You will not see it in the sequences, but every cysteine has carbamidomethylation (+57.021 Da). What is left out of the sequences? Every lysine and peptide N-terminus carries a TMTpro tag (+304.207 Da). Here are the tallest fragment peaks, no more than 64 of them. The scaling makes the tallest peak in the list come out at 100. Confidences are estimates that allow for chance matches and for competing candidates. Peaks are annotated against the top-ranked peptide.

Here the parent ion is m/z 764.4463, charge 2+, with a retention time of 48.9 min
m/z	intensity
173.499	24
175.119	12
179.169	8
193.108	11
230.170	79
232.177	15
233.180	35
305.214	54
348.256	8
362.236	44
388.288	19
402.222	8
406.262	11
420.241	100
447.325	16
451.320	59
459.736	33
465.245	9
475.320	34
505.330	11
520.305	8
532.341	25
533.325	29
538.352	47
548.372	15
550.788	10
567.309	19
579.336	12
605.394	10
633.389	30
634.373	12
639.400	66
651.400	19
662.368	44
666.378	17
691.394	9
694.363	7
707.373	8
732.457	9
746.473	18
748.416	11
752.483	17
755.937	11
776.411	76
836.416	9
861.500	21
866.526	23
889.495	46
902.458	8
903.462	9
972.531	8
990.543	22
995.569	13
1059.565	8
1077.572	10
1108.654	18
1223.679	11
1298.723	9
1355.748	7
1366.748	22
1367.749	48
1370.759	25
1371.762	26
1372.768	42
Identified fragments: 451.320 (y1) | 538.352 (y2) | 639.400 (y3) | 752.483 (y4) | 866.526 (y5) | 995.569 (y6) | 1108.654 (y7) | 420.241 (b1) | 533.325 (b2) | 662.368 (b3) | 776.411 (b4) | 889.495 (b5) | 990.543 (b6) | 1077.572 (b7) | 972.531 (b6-18) | 1059.565 (b7-18) | 505.330 (a2) | 634.373 (a3) | 748.416 (a4) | 861.500 (a5) | 755.937 (p-17(2+)) | 305.214 (intact tag)
Hits:
- DLENITSK | 0.99
Molecular formula: C54[13C]14H116N12[15N]4O22 | Bond coverage: 7 of 7 | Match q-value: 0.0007 | Protein's organism: Rattus norvegicus | Precursor neutral mass: 1526.878 Da | Stretches of unproven order: none

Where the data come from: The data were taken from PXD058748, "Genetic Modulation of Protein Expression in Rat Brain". Source species: Rattus norvegicus. Conditions of this sample: material: whole brain. Protein cleavage by trypsin. How were the spectra acquired? On Orbitrap Fusion, using HCD.